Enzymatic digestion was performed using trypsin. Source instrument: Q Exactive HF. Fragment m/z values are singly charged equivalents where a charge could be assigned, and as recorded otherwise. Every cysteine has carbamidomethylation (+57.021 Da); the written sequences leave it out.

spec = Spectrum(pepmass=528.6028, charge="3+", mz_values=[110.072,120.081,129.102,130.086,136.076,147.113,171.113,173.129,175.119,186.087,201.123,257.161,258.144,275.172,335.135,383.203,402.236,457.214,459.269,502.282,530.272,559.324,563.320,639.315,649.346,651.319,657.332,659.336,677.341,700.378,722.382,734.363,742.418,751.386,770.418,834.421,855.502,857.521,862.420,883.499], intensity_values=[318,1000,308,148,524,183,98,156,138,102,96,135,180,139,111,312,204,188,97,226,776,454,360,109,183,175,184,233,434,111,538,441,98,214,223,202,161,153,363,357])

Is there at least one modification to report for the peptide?
The answer is no.

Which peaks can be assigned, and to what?
* 147.11 = y1
* 275.17 = y2
* 559.32 = y5
* 722.38 = y6
* 383.20 = b3
* 530.27 = b4
* 677.34 = b5
* 734.36 = b6
* 862.42 = b7
* 129.10 = y1-H2O
* 130.09 = y1-NH3
* 257.16 = y2-H2O
* 258.14 = y2-NH3
* 659.34 = b5-H2O
* 649.35 = a5
* 834.42 = a7
* 186.09 = int. GQ
* 335.14 = int. YGN
* 120.08 = imm. F
* 136.08 = imm. Y

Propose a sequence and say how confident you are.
{"RPEFFGQYGNIQK": "confident, 99%"}

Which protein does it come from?
General negative regulator of transcription subunit 4 (SMACR_00657, A0A8S9A001), residues 144 to 156.